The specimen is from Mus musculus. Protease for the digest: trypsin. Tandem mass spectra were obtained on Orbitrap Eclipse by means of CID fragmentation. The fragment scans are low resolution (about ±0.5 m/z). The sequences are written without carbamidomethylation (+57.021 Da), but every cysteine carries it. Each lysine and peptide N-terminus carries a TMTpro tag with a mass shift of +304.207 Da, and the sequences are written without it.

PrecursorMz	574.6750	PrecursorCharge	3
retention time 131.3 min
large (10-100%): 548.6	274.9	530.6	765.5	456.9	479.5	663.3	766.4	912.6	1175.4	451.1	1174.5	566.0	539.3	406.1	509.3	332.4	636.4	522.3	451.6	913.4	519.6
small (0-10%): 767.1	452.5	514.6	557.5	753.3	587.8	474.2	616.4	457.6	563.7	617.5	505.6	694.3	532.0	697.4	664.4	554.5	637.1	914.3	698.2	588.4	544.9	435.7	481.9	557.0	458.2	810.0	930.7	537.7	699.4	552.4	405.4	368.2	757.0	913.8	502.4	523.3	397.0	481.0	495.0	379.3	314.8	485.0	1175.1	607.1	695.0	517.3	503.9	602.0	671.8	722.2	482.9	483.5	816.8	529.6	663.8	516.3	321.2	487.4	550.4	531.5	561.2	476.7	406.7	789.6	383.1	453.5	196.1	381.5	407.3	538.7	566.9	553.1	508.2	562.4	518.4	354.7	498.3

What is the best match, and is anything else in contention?
* LLYAFFDPK [99%]

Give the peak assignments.
y2++ 274.9
y3++ 332.4
y4++ 406.1
b5++ 456.9
y5++ 479.5
y6++ 514.6
b6++ 530.6
y2 548.6
b8++ 636.4
y3 663.3
b3 694.3
b4 765.5
b4 M+1 766.4
b5 912.6
b5 M+1 913.4
b7 or y7-NH3 1174.5

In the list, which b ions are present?
b3, b4, b5, b6 and b8.

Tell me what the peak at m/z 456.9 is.
The peak at m/z 456.9 is b5++: the first 5 residues (LLYAF), charge 2+.